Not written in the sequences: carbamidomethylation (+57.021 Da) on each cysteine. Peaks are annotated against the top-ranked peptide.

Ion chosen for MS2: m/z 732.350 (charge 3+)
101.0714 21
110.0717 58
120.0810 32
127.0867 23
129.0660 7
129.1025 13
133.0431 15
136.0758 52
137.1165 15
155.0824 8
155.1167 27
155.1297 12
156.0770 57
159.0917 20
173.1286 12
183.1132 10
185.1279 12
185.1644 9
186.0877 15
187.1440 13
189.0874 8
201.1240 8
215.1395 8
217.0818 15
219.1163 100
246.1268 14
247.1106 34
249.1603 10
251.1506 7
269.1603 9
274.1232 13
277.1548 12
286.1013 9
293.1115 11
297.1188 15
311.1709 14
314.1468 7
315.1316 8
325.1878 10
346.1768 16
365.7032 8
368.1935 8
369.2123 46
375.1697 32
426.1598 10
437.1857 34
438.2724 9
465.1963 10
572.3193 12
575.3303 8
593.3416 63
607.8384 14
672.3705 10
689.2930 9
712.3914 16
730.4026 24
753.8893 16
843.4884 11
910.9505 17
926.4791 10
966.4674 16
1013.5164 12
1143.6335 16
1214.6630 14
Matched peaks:
| m/z | ion |
|---|---|
| 101.07 | Q immonium |
| 110.07 | H immonium |
| 129.07 | int AG |
| 136.08 | Y immonium |
| 156.08 | y1 |
| 183.11 | b2-CH4SO |
| 186.09 | int QG |
| 219.12 | a2 |
| 247.11 | b2 |
| 251.15 | y2-H2O |
| 269.16 | y2 |
| 293.11 | int EY |
| 297.12 | int GQE-H2O |
| 311.17 | b3-CH4SO |
| 314.15 | int QGQ |
| 315.13 | int GQE |
| 325.19 | int PLN |
| 365.70 | y6^2 |
| 368.19 | b4-CH4SO |
| 375.17 | b3 |
| 438.27 | int PLNL |
| 572.32 | y11^2 |
| 593.34 | y5 |
| 607.84 | y12^2 |
| 689.29 | b6 |
| 730.40 | y6 |
| 753.89 | y14^2 |
| 843.49 | y7 |
| 910.95 | y17^2 |
| 966.47 | y18-NH3^2 |
| 1143.63 | y11 |
| 1214.66 | y12 |
Leading candidate: M[Oxidation]VQGQEYEAGGSVIHPLNLH
Reliability: fairly confident
Modified residues: oxidation on M1
Molecular formula: C95H147N27O31S
Calculated monoisotopic mass: 2194.0477 Da
Matched intensity: 59%
Bond coverage: 10 of 19
Organism: Homo sapiens
Residues the ladder does not order: M1-V2, G4-E6, Y7-E8, G10-V13, P16-N18

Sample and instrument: The origin of the sample is Homo sapiens. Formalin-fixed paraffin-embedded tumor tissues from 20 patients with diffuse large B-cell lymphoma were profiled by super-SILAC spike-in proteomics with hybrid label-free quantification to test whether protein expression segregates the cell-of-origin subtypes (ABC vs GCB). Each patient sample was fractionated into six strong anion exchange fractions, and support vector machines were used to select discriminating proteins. The sample: material: formalin-fixed paraffin-embedded tumor tissue; clinical group: diffuse large B-cell lymphoma; mixed: patient tumor and super-SILAC cell line standard; extract: tryptic peptides, strong anion exchange fractionation. Fragmentation was done with HCD.